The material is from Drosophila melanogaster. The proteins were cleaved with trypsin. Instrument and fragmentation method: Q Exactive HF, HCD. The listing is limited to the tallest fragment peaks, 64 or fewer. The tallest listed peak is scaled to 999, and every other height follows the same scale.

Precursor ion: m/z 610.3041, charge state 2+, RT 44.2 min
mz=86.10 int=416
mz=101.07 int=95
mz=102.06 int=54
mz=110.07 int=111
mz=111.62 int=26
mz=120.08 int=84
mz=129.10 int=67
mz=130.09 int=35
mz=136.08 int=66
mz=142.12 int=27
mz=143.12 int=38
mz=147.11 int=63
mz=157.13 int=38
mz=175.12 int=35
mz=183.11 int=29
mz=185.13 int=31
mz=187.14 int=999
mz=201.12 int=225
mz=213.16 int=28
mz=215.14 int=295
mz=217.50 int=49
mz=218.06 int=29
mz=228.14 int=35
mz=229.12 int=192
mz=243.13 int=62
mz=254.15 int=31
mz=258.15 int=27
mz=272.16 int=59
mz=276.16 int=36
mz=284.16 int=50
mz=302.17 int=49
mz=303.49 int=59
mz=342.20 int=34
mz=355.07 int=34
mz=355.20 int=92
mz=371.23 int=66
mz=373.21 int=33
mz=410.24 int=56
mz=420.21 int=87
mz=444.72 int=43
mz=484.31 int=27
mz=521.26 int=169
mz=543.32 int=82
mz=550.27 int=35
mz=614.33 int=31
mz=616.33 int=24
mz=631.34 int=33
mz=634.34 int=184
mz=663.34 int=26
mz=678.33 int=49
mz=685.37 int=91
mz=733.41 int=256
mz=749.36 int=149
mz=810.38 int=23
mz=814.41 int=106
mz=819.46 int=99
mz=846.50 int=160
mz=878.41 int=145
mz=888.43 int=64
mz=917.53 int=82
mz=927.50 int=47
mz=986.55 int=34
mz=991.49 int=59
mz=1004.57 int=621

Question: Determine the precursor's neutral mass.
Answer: 1218.594 Da. Working: subtract the proton mass 1.00728 from the m/z, then multiply by 2.

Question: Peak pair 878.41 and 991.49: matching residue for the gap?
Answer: Peak-to-peak difference 113.08; matches leucine or isoleucine (L/I), residue mass 113.08.

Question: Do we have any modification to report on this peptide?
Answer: Yes (oxidation on M8).

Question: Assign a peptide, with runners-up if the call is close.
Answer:
* DLLEAQDM[+15.9949]IR	0.99

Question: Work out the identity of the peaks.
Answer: y_1 +R = 175.12; y_4 +DM[+15.9949]I = 550.27; y_5 +Q = 678.33; y_6 +A = 749.36; y_7 +E = 878.41; y_8 +L = 991.49; b_2 +DL = 229.12; b_3 +L = 342.20; y_5-64 = 614.33; y_6-64 = 685.37; y_7-64 = 814.41; y_8-64 = 927.50; a_2 = 201.12; Imm-L/I = 86.10; Imm-Q = 101.07; Imm-E = 102.06
Looks chimeric with: TISAIVLTGSEK [z=2] - y_1 = 147.11; b_2 = 215.14; y_2 = 276.16; b_3 = 302.17; b_4 = 373.21; y_4 = 420.21; y_5 = 521.26; y_6 = 634.34; y_7 = 733.41; y_8 = 846.50; y_9 = 917.53; y_10 = 1004.57